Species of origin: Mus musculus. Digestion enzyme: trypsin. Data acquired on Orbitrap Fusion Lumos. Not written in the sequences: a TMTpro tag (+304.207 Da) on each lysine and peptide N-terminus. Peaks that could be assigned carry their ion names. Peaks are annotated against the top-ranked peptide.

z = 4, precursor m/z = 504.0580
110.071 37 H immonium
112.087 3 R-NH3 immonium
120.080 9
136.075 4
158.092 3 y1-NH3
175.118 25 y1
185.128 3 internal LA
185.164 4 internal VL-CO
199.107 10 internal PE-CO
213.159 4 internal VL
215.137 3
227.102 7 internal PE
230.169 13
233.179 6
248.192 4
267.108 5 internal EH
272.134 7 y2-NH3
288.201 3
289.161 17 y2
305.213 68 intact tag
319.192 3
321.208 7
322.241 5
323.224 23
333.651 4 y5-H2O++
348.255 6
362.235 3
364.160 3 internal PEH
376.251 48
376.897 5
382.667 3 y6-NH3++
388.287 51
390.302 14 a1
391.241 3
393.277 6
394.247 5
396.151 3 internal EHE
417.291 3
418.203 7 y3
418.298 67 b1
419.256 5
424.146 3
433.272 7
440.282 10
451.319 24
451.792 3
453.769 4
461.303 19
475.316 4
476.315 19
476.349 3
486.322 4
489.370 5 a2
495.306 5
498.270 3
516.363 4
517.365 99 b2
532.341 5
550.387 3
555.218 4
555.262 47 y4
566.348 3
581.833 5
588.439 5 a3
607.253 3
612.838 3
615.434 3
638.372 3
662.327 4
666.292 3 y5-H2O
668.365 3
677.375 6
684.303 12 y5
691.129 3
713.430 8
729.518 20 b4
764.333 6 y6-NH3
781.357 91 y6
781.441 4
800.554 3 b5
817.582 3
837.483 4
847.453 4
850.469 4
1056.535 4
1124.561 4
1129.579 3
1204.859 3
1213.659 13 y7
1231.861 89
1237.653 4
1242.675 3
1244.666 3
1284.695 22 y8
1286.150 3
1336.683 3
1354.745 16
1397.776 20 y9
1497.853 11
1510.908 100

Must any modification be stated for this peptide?
Modifications to report: none.

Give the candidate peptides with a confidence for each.
IVVLAKPEHENR 99%

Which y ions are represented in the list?
y1, y2, y3, y4, y5, y6, y7, y8 and y9.